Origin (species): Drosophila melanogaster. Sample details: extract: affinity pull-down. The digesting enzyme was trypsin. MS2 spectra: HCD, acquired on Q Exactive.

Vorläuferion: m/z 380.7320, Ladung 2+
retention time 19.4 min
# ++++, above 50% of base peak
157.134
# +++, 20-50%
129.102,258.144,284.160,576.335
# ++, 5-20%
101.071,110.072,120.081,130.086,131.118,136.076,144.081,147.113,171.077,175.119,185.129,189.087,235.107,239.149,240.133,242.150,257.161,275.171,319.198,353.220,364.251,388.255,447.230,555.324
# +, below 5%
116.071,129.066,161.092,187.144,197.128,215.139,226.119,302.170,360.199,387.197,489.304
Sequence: AISTLQK
ID confidence: confident
Modified residues: none
Chemical formula: C33H61N9O11
Mass error: +0.5 ppm
Bond coverage: 5 of 6
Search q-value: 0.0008
Source protein: Low molecular weight phosphotyrosine protein phosphatase 1 (primo-1, P82890)
Residues: 55-61
Neutral mass: 759.449 Da
Residues whose order the peaks leave open: A1-I2
Marked peaks: 147.113: y1; 275.171: y2; 388.255: y3; 489.304: y4; 576.335: y5; 185.129: b2; 129.102: y1-H2O; 130.086: y1-NH3; 257.161: y2-H2O; 258.144: y2-NH3; 157.134: a2; 161.092: internal ST-CO; 171.077: internal ST-H2O; 187.144: internal TL-CO; 189.087: internal ST; 197.128: internal TL-H2O; 215.139: internal TL; 242.150: internal LQ; 284.160: internal IST-H2O; 302.170: internal IST; 101.071: imm Q